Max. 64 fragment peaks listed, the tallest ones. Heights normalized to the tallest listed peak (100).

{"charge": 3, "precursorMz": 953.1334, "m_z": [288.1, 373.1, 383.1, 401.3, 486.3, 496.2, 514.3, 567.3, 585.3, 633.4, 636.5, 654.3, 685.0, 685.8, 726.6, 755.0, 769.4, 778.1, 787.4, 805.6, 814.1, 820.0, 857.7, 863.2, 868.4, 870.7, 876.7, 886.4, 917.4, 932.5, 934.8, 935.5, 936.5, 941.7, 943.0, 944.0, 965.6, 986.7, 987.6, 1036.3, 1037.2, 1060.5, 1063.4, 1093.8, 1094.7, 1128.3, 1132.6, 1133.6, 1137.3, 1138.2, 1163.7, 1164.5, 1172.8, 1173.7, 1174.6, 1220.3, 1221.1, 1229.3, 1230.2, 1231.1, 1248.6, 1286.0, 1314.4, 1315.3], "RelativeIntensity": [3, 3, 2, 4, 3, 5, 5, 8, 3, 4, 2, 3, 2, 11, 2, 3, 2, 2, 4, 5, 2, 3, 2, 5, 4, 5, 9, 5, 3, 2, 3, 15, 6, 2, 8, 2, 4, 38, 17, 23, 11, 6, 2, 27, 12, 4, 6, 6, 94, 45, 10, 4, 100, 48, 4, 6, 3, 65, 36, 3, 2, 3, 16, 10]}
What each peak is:
288.1 b3
383.1 b4-H2O
401.3 b4
496.2 b5-H2O
514.3 b5
567.3 b6-H2O or b11++
585.3 b6
654.3 b7-H2O
726.6 y14++
755.0 y15++
769.4 b8-H2O
787.4 b8
805.6 y16++
863.2 y17++
868.4 b9-H2O
876.7 y26+++
886.4 b9
917.4 y9-H2O
935.5 y9
936.5 y9 M+1
943.0 y18++
986.7 y19++
1036.3 y20++
1063.4 y10
1093.8 y21++
1137.3 y22++
1163.7 y23-H2O++
1172.8 y23++
1229.3 y24++
1248.6 b12
1314.4 y26++
Call: TEGLLASDVSC(cam)DTGSVTTKPSVTVSMSK (very high, 99%)
Theoretical neutral mass: 2856.3733 Da
Intensity explained: 63%
Bond coverage: 15 of 27
Species: Chlamydomonas reinhardtii

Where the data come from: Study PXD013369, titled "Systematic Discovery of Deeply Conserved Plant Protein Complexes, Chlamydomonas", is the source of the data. The sample was sourced from Chlamydomonas reinhardtii. Sample details: run type: fraction series; strain: UTEX 2337 (cell wall-less); material: whole cells; extract: nuclear extract (CelLytic PN kit); method: size exclusion fractionation (BioSep-SEC-s4000), Orbitrap Fusion; fraction: 14. Digestion: trypsin. Low-resolution MS/MS; allow 0.5 m/z on fragment masses.